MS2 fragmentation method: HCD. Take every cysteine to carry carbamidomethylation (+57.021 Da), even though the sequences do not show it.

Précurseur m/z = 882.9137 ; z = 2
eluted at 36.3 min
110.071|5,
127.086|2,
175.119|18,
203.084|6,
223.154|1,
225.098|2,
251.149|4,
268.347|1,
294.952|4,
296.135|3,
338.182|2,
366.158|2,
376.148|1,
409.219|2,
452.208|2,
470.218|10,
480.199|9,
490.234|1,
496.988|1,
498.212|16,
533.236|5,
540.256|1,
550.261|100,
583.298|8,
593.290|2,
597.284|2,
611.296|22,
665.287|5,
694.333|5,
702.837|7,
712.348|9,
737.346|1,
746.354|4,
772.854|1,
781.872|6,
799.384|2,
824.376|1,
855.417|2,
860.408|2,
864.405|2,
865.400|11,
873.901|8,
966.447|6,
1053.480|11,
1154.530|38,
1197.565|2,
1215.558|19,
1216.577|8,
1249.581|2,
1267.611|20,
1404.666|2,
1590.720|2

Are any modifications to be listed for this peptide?
Modifications to report: none.

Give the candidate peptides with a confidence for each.
AMASHLTSTSLDPYDR 0.99

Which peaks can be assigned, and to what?
110.071,imm. H
175.119,y1
203.084,b2
223.154,int. HL-CO
225.098,int. SH
251.149,int. HL
296.135,int. ASH
338.182,int. SHL
376.148,int. DPY
409.219,int. ASHL
470.218,a5
480.199,b5-H2O
498.212,b5
533.236,y4-NH3
550.261,y4
583.298,a6
593.290,b6-H2O
611.296,b6
665.287,y5
694.333,b7-H2O
702.837,y12(2+)
712.348,b7
737.346,y13-H2O(2+)
746.354,y13(2+)
781.872,y14(2+)
799.384,b8
865.400,y7
873.901,precursor-H2O(2+)
966.447,y8
1053.480,y9
1154.530,y10
1197.565,b12-H2O
1215.558,b12
1267.611,y11
1404.666,y12
1590.720,b15